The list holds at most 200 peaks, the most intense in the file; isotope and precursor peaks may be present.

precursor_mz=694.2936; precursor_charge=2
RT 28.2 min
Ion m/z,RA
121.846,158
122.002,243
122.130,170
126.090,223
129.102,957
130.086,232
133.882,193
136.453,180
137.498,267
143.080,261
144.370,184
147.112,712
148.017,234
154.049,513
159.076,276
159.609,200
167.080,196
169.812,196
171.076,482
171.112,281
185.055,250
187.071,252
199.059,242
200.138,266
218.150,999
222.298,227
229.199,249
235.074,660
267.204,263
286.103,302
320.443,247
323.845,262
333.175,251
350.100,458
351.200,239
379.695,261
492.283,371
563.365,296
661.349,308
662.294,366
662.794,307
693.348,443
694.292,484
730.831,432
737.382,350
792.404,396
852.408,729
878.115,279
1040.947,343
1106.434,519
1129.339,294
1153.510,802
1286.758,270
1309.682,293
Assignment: SM(+15.99)DWDEKFDAK (secure, 99%)
Mods: oxidation on M2; Formula: C60H86N14O22S; Theoretical neutral mass: 1386.5762 Da; Precursor mass error: -2.5 ppm; Matched intensity: 47%; Backbone bonds with an ion: 7 of 10; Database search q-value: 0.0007; Source protein: Hypothetical lipoprotein (Fjoh_2799, A5FG54); Protein positions: 147-157; Observed mass: 1386.573 Da; Order taken from the database: S1-M2, E6-F8
Peak labels:
m/z 147.112: y1
m/z 218.150: y2
m/z 333.175: y3
m/z 737.382: y6
m/z 852.408: y7
m/z 1153.510: y9
m/z 235.074: b2
m/z 350.100: b3
m/z 129.102: y1-18
m/z 130.086: y1-17
m/z 200.138: y2-18
m/z 171.076: b2-64
m/z 286.103: b3-64
m/z 1106.434: b9-64
m/z 662.294: parent-64^2+
m/z 694.292: parent^2+
m/z 662.794: parent-64^2+ 13C

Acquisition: The sample originates from Flavobacterium johnsoniae UW101. The study characterises the O-glycoproteome of the gliding Bacteroidota bacterium Flavobacterium johnsoniae, identifying glycosylation sites and the major glycan structure. Cells were fractionated into membrane (cell envelope), soluble and culture fluid fractions. Each fraction was separated by SDS-PAGE into 12 bands and analysed. Sample conditions: strain: UW101; extract: SDS-PAGE gel bands, trypsin digest. Proteins were digested with trypsin. The instrument used was Orbitrap Fusion Lumos.